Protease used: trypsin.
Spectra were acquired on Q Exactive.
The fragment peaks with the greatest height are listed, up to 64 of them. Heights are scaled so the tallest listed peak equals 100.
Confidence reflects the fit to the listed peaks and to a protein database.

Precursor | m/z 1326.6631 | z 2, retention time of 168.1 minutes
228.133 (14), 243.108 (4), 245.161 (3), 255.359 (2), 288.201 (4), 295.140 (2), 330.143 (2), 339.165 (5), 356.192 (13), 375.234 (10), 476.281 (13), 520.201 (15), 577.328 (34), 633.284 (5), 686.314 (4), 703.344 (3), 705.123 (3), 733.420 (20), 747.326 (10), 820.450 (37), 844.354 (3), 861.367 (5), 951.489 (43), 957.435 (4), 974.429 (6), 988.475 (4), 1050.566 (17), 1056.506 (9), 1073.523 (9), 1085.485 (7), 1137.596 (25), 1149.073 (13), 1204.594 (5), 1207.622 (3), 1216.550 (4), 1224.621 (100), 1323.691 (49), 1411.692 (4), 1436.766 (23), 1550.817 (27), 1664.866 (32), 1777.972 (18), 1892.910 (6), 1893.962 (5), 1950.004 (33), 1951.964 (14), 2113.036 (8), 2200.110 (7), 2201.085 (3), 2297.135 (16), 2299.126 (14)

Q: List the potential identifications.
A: LNQPSYGDLNNLVSSVMSGVTTSLR
Chance of being right: 99%

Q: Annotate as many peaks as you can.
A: 228.133 [b2]; 243.108 [int(NQ)]; 288.201 [y2]; 339.165 [b3-17]; 356.192 [b3]; 375.234 [y3]; 476.281 [y4]; 520.201 [int(PSYGD)]; 577.328 [y5]; 633.284 [int(PSYGDL)]; 686.314 [b6-17]; 703.344 [b6]; 733.420 [y7]; 820.450 [y8]; 951.489 [y9]; 988.475 [b9]; 1050.566 [y10]; 1085.485 [b10-17]; 1137.596 [y11]; 1149.073 [y22^2+]; 1204.594 [y23-17^2+]; 1216.550 [b11]; 1224.621 [y12]; 1323.691 [y13]; 1411.692 [b13-17]; 1436.766 [y14]; 1550.817 [y15]; 1664.866 [y16]; 1950.004 [y19]; 2113.036 [y20]; 2200.110 [y21]; 2297.135 [y22]

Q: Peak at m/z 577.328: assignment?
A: The ion y5 gives the peak at m/z 577.328; it corresponds to the last 5 residues (TTSLR), charge 1+.

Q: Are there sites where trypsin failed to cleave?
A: None.

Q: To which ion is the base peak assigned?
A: You are looking at y12 at m/z 1224.621, which corresponds to the last 12 residues (SSVMSGVTTSLR), charge 1+.

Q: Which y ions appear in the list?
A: y2, y3, y4, y5, y7, y8, y9, y10, y11, y12, y13, y14, y15, y16, y19, y20, y21 and y22.